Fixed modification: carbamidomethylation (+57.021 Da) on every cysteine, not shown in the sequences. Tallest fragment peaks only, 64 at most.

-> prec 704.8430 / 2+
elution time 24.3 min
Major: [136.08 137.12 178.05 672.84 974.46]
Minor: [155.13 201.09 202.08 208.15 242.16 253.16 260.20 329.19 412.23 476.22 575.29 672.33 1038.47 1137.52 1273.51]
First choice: K(+8)AYGGAYDVM(ox)SSK(+8)
Estimated confidence: confident, 99%
Also possible: none
Mods: a heavy SILAC label on K1, oxidation on M10 and a heavy SILAC label on K13
Chemical formula: C48[13C]12H93N11[15N]4O21S
Calculated monoisotopic mass: 1407.6675 Da
Source protein: Propionyl-CoA carboxylase beta chain, mitochondrial (PCCB, P05166)
Position in protein: 433-445
Peaks accounted for: 155.13 is y1, 242.16 is y2, 329.19 is y3, 476.22 is y4, 575.29 is y5, 1038.47 is y10, 208.15 is b2, 137.12 is y1-H2O, 412.23 is y4-CH4SO, 672.84 is precursor-CH4SO(2+), 136.08 is Y immonium

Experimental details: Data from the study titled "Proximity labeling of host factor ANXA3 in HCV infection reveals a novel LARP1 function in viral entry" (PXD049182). The study looks for host proteins near annexin A3 (ANXA3) in hepatitis C virus-infected hepatoma cells, using BioID2 proximity labeling with SILAC quantification. ANXA3-BioID2 or BioID2-only cells, HCV-infected or uninfected, were biotin-labeled. Recorded for this sample: organism: Homo sapiens; hepatitis C virus; strain: Huh7.5; material: cell lysate streptavidin pull-down; extract: biotinylated proteins, streptavidin enrichment, in-gel trypsin digest. The digest was prepared with trypsin. Acquired on Q Exactive with HCD.